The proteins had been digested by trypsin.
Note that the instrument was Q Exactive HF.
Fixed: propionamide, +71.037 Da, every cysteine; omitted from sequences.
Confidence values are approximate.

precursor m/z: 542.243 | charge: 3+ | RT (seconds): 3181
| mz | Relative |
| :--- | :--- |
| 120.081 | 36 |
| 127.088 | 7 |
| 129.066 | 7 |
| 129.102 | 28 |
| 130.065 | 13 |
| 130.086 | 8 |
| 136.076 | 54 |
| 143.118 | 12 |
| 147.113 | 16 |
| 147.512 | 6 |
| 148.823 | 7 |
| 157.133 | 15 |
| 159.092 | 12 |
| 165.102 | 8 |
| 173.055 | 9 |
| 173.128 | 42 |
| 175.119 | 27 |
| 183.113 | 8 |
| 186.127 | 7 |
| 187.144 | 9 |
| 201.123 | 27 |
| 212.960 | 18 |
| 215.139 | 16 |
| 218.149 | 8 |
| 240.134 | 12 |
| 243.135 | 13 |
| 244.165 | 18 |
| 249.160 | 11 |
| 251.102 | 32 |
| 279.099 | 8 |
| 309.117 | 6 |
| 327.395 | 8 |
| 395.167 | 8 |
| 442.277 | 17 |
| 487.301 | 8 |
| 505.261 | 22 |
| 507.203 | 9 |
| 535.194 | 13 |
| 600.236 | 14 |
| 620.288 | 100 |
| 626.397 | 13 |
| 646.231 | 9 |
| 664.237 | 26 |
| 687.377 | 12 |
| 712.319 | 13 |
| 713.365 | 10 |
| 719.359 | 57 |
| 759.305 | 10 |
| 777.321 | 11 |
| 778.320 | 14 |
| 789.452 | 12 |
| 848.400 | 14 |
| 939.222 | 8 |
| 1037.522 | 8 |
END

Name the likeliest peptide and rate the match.
M[+15.9949]SGGWELEVN[+0.9840]GTEAK
Confidence: high, 90%
Other possibilities: MSGGW[+15.9949]ELEVN[+0.9840]GTEAK [very low, 5%]

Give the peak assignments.
620.288 y6
719.359 y7
129.102 y1-H2O
201.123 y2-NH3
664.237 b6
505.261 y5
147.113 y1
848.400 y8
600.236 b6-CH4SO
535.194 b5
159.092 Imm-W
777.321 b7
759.305 b7-H2O
646.231 b6-H2O
507.203 a5
130.086 y1-NH3
218.149 y2

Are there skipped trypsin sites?
It has none.

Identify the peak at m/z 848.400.
The identity of the m/z 848.400 peak is y8: the last 8 residues (EVNGTEAK), charge 1+.

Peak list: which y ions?
y1, y2, y5, y6, y7 and y8.

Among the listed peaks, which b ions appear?
b5, b6 and b7.